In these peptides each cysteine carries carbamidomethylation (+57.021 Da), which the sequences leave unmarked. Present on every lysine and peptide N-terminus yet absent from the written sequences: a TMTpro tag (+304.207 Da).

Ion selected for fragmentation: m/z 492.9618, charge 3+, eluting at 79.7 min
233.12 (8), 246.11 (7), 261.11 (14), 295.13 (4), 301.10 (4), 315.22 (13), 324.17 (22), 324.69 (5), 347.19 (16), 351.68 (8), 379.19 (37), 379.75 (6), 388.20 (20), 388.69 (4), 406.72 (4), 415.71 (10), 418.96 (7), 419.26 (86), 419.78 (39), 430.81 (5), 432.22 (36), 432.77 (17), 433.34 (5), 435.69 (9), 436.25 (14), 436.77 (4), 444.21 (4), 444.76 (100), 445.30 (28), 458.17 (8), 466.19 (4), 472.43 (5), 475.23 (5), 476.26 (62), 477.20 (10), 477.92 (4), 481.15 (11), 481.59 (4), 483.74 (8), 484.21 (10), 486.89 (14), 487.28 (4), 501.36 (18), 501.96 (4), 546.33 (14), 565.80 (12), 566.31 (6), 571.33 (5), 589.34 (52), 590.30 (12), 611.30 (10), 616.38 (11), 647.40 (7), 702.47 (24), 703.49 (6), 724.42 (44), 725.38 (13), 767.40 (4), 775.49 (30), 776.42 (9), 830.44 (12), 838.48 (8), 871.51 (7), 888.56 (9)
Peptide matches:
* QLTQLLETAR - 99%
Mods: only the fixed ones
Formula: C58[13C]7H114N16[15N]2O20
Monoisotopic mass: 1475.8632 Da
Precursor error: +0.2 ppm
Intensity explained: 45%
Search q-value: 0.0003
Protein's organism: Streptomyces formicae
Fragment annotation:
- y(2)+, 246.11
- y(5)++, 295.13
- y(3)+, 347.19
- y(6)++, 351.68
- y(7)++, 415.71
- b(5)++, 444.76
- y(8)++, 466.19
- y(4)+, 476.26
- y(4)+ isotope, 477.20
- b(6)++, 501.36
- b(2)+, 546.33
- b(7)++, 565.80
- y(5)-H2O+, 571.33
- y(5)+, 589.34
- y(5)+ isotope, 590.30
- b(8)++, 616.38
- b(3)+, 647.40
- y(6)+, 702.47
- y(6)+ isotope, 703.49
- b(4)+, 775.49
- b(4)+ isotope, 776.42
- y(7)+, 830.44
- b(5)-NH3+, 871.51
- b(5)+, 888.56

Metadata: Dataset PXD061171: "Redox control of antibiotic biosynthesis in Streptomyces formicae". Origin (species): Streptomyces formicae. Recorded for this sample: material: whole-cell biomass; medium: SFM agar; time: 5 days growth. Protease: trypsin. Tandem mass spectra were obtained on Orbitrap Eclipse by means of CID fragmentation. The fragment scans are low resolution (about ±0.5 m/z).